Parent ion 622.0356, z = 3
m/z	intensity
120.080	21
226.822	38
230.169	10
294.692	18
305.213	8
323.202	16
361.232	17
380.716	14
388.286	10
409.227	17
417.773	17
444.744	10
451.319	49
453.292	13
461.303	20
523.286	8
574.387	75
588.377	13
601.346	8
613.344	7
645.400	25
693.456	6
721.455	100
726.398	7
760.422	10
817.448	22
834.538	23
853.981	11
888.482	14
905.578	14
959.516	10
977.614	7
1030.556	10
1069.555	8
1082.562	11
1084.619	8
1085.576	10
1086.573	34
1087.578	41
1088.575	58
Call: [TMTpro]-GVLFIAAAGN[Deamidated]GHK[TMTpro]
Certainty: secure, 99%
Modifications: a TMTpro tag on the N-terminus, deamidation on N10 and a TMTpro tag on K13 | Precursor error: -0.7 ppm | Bond coverage: 11 of 12 | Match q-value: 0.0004 | Organism: Bdellovibrio bacteriovorus | Neutral mass: 1863.085 Da
Identified fragments:
* 120.080 = Imm-F
* 294.692 = y2(2+)
* 305.213 = tag ion
* 323.202 = y3(2+)
* 380.716 = y4(2+)
* 409.227 = y5(2+)
* 444.744 = y6(2+)
* 451.319 = y1
* 461.303 = b2
* 574.387 = b3
* 588.377 = y2
* 645.400 = y3
* 693.456 = a4
* 721.455 = b4
* 760.422 = y4
* 817.448 = y5
* 834.538 = b5
* 888.482 = y6
* 905.578 = b6
* 959.516 = y7
* 1030.556 = y8

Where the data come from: The peptides result from digestion with trypsin. Instrument for these spectra: Orbitrap Fusion Lumos.